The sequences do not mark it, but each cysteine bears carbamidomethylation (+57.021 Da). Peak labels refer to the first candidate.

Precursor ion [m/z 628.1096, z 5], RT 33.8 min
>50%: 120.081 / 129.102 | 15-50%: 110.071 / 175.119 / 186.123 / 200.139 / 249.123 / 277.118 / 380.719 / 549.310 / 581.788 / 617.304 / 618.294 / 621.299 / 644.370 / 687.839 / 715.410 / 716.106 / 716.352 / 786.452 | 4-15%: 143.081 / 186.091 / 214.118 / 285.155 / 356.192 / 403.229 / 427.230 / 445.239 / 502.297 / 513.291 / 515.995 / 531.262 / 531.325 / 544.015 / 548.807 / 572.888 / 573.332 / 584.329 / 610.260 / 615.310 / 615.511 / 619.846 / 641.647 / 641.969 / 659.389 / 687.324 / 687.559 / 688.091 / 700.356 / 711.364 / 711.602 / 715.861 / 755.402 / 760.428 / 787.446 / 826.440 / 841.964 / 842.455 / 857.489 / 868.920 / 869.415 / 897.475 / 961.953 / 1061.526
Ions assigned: y1 +R 175.119 | y3 +VE 403.229 | y4 +K 531.325 | y6 +GA 659.389 | y7 +T 760.428 | y7^2 380.719 | y8^2 +E 445.239 | y10 +GD 1061.526 | y10^2 531.262 | y11^2 +T 581.788 | y12^2 +A 617.304 | y18^2 868.920 | y20^2 +GE 961.953 | y20^3 641.647 | y21^3 +H 687.324 | y28^5 572.888 | b2 +FE 277.118 | b26^3 869.415 | a2 249.123 | precursor-64^5 615.310 | immonium H 110.071 | immonium F 120.081 | precursor-64^5 iso1 615.511
Peptide: FELGKLM[Oxidation]ELHGEGSSSGKATGDETGAKVER
Match probability: 90%
Could also be: -
Modifications: oxidation on M7 | Error: -0.8 ppm | Matched intensity: 40% | From protein: Small ribosomal subunit protein eS1 (RPS3A, P61247) | Protein positions: 223-252 | Taxon: Homo sapiens | Order not fixed by the main ion series: F1-E2, L3-L9, G11-E12, G13-K18, G21-D22, G25-A26, V28-E29

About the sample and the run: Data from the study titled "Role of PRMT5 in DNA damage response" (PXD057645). The sample originates from Homo sapiens. The study examines PRMT5, a symmetric arginine dimethyltransferase, and its interacting nuclear and mitochondrial proteins in human cells, and evaluates arginine methylation of these partners. Protein digestion was performed with trypsin. Spectra from Orbitrap Exploris 240, fragmentation method HCD.